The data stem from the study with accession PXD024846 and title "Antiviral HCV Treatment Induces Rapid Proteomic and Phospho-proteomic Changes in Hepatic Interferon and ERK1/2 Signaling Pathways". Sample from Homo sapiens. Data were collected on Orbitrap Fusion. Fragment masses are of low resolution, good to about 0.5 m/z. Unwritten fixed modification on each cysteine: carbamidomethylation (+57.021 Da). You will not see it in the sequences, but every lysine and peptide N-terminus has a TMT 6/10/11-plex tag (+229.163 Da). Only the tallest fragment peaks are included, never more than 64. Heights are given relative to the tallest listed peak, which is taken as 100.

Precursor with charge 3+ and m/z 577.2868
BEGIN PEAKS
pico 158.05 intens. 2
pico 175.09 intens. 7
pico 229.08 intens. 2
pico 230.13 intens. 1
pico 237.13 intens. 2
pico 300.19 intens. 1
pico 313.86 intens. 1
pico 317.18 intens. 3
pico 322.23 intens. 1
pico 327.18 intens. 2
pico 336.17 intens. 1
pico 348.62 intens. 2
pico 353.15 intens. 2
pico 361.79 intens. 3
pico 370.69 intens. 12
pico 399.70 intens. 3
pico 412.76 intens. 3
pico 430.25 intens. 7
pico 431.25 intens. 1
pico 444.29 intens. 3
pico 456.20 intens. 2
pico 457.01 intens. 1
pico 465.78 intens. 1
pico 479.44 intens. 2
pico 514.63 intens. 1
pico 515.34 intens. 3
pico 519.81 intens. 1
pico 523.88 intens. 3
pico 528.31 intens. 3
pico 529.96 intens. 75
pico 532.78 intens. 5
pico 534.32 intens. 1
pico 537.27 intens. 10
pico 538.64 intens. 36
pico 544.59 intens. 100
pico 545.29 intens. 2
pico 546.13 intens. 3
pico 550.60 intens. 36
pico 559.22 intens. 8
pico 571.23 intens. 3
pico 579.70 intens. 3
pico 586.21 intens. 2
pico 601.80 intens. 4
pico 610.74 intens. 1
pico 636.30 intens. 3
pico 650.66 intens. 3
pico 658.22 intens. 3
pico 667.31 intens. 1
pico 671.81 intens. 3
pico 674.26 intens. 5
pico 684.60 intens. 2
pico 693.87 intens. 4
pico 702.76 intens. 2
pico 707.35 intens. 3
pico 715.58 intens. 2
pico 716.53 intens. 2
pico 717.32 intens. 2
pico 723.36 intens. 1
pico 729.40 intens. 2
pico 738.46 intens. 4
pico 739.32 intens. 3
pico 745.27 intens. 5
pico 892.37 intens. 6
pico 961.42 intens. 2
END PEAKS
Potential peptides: {"SRPTS(+79.97)FADELAAR": "fairly confident", "SRPT(+79.97)SFADELAAR": "doubtful", "S(+79.97)RPTSFADELAAR": "doubtful"}
Calculated mass: 1728.8399 Da
Mass error: -0.8 ppm
Bonds covered: 8 of 12
Precursor neutral mass: 1728.839 Da
Residues whose order the peaks leave open: S1-R2, P3-T4, L10-A12
Peak annotations, taking the likeliest candidate:
BEGIN PEAKS
pico 158.05 intens. 2 <?>
pico 175.09 intens. 7 <y1>
pico 229.08 intens. 2 <?>
pico 230.13 intens. 1 <?>
pico 237.13 intens. 2 <b2(2+)>
pico 300.19 intens. 1 <?>
pico 313.86 intens. 1 <?>
pico 317.18 intens. 3 <?>
pico 322.23 intens. 1 <?>
pico 327.18 intens. 2 <?>
pico 336.17 intens. 1 <?>
pico 348.62 intens. 2 <?>
pico 353.15 intens. 2 <?>
pico 361.79 intens. 3 <?>
pico 370.69 intens. 12 <b5-H3PO4(2+)>
pico 399.70 intens. 3 <?>
pico 412.76 intens. 3 <?>
pico 430.25 intens. 7 <y4>
pico 431.25 intens. 1 <y4 M+1>
pico 444.29 intens. 3 <b6-H3PO4(2+)>
pico 456.20 intens. 2 <b2-NH3>
pico 457.01 intens. 1 <?>
pico 465.78 intens. 1 <?>
pico 479.44 intens. 2 <?>
pico 514.63 intens. 1 <?>
pico 515.34 intens. 3 <?>
pico 519.81 intens. 1 <?>
pico 523.88 intens. 3 <?>
pico 528.31 intens. 3 <?>
pico 529.96 intens. 75 <y9(2+)>
pico 532.78 intens. 5 <?>
pico 534.32 intens. 1 <?>
pico 537.27 intens. 10 <b8-H3PO4(2+)>
pico 538.64 intens. 36 <?>
pico 544.59 intens. 100 <prec-H3PO4(3+)>
pico 545.29 intens. 2 <?>
pico 546.13 intens. 3 <?>
pico 550.60 intens. 36 <?>
pico 559.22 intens. 8 <y5>
pico 571.23 intens. 3 <?>
pico 579.70 intens. 3 <?>
pico 586.21 intens. 2 <b8(2+)>
pico 601.80 intens. 4 <b9-H3PO4(2+)>
pico 610.74 intens. 1 <?>
pico 636.30 intens. 3 <?>
pico 650.66 intens. 3 <b9(2+)>
pico 658.22 intens. 3 <?>
pico 667.31 intens. 1 <?>
pico 671.81 intens. 3 <?>
pico 674.26 intens. 5 <y6>
pico 684.60 intens. 2 <?>
pico 693.87 intens. 4 <b11-H3PO4(2+)>
pico 702.76 intens. 2 <?>
pico 707.35 intens. 3 <?>
pico 715.58 intens. 2 <?>
pico 716.53 intens. 2 <?>
pico 717.32 intens. 2 <?>
pico 723.36 intens. 1 <?>
pico 729.40 intens. 2 <?>
pico 738.46 intens. 4 <?>
pico 739.32 intens. 3 <?>
pico 745.27 intens. 5 <y7>
pico 892.37 intens. 6 <y8>
pico 961.42 intens. 2 <y9-H3PO4>
END PEAKS